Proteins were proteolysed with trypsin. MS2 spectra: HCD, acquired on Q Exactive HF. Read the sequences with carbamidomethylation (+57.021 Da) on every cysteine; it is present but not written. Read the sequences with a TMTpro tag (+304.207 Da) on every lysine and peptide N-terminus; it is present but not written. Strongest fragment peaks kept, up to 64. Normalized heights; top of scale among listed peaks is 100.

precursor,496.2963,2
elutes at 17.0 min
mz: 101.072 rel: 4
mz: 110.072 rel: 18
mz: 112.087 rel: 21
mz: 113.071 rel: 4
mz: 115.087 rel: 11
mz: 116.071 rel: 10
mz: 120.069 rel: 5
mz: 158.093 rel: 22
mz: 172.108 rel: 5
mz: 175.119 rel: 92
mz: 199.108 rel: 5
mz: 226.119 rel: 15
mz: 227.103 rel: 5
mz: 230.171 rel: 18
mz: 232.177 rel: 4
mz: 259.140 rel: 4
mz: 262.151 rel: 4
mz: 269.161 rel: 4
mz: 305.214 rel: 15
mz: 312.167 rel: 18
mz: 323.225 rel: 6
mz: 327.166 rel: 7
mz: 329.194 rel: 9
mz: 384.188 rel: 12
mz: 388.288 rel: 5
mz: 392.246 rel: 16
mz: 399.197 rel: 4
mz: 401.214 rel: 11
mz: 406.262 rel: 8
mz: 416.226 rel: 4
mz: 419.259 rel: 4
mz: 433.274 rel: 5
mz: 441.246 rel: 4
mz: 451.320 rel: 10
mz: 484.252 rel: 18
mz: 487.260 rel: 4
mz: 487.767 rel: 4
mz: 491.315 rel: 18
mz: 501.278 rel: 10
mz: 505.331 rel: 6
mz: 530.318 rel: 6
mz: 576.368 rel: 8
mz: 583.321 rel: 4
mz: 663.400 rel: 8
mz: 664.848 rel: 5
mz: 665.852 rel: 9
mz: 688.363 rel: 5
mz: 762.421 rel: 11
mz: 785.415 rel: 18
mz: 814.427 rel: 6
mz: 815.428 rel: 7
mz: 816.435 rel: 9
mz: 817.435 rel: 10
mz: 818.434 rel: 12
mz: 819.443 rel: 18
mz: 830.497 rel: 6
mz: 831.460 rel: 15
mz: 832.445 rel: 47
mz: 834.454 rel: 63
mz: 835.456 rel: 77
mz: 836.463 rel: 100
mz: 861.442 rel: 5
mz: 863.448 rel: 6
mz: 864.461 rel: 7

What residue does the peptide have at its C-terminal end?
R, that is, arginine.

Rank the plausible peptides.
SIASPGR, probability 0.99

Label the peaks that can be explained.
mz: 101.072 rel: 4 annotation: unassigned
mz: 110.072 rel: 18 annotation: unassigned
mz: 112.087 rel: 21 annotation: Imm-R-NH3
mz: 113.071 rel: 4 annotation: unassigned
mz: 115.087 rel: 11 annotation: unassigned
mz: 116.071 rel: 10 annotation: unassigned
mz: 120.069 rel: 5 annotation: unassigned
mz: 158.093 rel: 22 annotation: y1-NH3
mz: 172.108 rel: 5 annotation: unassigned
mz: 175.119 rel: 92 annotation: y1
mz: 199.108 rel: 5 annotation: unassigned
mz: 226.119 rel: 15 annotation: unassigned
mz: 227.103 rel: 5 annotation: unassigned
mz: 230.171 rel: 18 annotation: unassigned
mz: 232.177 rel: 4 annotation: unassigned
mz: 259.140 rel: 4 annotation: unassigned
mz: 262.151 rel: 4 annotation: unassigned
mz: 269.161 rel: 4 annotation: unassigned
mz: 305.214 rel: 15 annotation: cleaved tag
mz: 312.167 rel: 18 annotation: y3-NH3
mz: 323.225 rel: 6 annotation: unassigned
mz: 327.166 rel: 7 annotation: unassigned
mz: 329.194 rel: 9 annotation: y3
mz: 384.188 rel: 12 annotation: unassigned
mz: 388.288 rel: 5 annotation: unassigned
mz: 392.246 rel: 16 annotation: b1
mz: 399.197 rel: 4 annotation: y4-NH3
mz: 401.214 rel: 11 annotation: unassigned
mz: 406.262 rel: 8 annotation: unassigned
mz: 416.226 rel: 4 annotation: y4
mz: 419.259 rel: 4 annotation: unassigned
mz: 433.274 rel: 5 annotation: unassigned
mz: 441.246 rel: 4 annotation: unassigned
mz: 451.320 rel: 10 annotation: unassigned
mz: 484.252 rel: 18 annotation: unassigned
mz: 487.260 rel: 4 annotation: y5
mz: 487.767 rel: 4 annotation: unassigned
mz: 491.315 rel: 18 annotation: unassigned
mz: 501.278 rel: 10 annotation: unassigned
mz: 505.331 rel: 6 annotation: b2
mz: 530.318 rel: 6 annotation: unassigned
mz: 576.368 rel: 8 annotation: b3
mz: 583.321 rel: 4 annotation: y6-NH3
mz: 663.400 rel: 8 annotation: b4
mz: 664.848 rel: 5 annotation: unassigned
mz: 665.852 rel: 9 annotation: unassigned
mz: 688.363 rel: 5 annotation: unassigned
mz: 762.421 rel: 11 annotation: unassigned
mz: 785.415 rel: 18 annotation: unassigned
mz: 814.427 rel: 6 annotation: unassigned
mz: 815.428 rel: 7 annotation: unassigned
mz: 816.435 rel: 9 annotation: unassigned
mz: 817.435 rel: 10 annotation: unassigned
mz: 818.434 rel: 12 annotation: unassigned
mz: 819.443 rel: 18 annotation: unassigned
mz: 830.497 rel: 6 annotation: unassigned
mz: 831.460 rel: 15 annotation: unassigned
mz: 832.445 rel: 47 annotation: unassigned
mz: 834.454 rel: 63 annotation: unassigned
mz: 835.456 rel: 77 annotation: unassigned
mz: 836.463 rel: 100 annotation: unassigned
mz: 861.442 rel: 5 annotation: unassigned
mz: 863.448 rel: 6 annotation: unassigned
mz: 864.461 rel: 7 annotation: unassigned

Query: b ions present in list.
b1, b2, b3 and b4.

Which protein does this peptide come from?
Fructose-bisphosphate aldolase 3, chloroplastic (FBA3, Q9ZU52), residues 54 to 60; it is shared, with other genes numbering 1.

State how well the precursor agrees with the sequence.
Calc. m/z 496.2964, error -0.2 ppm.

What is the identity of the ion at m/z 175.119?
m/z 175.119 represents y1, namely the last residue (R), charge 1+.